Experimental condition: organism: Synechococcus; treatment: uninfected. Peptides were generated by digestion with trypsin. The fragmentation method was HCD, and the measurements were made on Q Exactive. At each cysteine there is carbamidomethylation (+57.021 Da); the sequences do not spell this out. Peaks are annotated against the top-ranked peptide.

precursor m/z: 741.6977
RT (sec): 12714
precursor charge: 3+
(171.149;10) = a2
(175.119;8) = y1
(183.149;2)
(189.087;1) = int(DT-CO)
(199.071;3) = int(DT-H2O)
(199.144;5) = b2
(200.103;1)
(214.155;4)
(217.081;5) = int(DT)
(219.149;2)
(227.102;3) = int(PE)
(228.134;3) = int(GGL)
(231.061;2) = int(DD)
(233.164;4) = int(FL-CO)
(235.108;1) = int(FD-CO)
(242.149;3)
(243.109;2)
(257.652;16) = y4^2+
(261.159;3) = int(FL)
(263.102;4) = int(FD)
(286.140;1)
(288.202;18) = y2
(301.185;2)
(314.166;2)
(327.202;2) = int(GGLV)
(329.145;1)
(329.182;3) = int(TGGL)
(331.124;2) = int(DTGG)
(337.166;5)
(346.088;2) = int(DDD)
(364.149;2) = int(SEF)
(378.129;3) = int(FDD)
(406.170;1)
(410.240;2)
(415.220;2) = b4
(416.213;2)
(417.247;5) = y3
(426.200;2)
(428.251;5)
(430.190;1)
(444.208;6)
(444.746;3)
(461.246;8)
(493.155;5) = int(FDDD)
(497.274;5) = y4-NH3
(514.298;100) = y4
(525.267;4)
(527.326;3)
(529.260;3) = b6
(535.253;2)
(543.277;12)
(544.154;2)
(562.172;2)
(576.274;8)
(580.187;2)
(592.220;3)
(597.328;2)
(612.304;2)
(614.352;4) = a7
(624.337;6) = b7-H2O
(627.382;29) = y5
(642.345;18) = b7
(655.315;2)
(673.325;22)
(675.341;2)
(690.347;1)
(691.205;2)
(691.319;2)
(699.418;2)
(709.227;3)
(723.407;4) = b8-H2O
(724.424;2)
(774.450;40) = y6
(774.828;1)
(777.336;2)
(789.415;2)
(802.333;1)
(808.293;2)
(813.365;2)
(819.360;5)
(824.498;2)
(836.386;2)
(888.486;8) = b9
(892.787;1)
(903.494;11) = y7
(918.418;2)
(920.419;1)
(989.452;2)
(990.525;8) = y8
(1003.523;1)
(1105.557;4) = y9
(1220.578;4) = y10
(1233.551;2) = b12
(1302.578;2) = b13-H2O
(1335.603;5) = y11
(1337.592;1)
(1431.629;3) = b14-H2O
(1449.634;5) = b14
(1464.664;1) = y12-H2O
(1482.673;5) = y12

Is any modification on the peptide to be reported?
No, none.

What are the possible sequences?
#1 VVDTGGLVFDDDSEFLPEIR (very strong, 99%)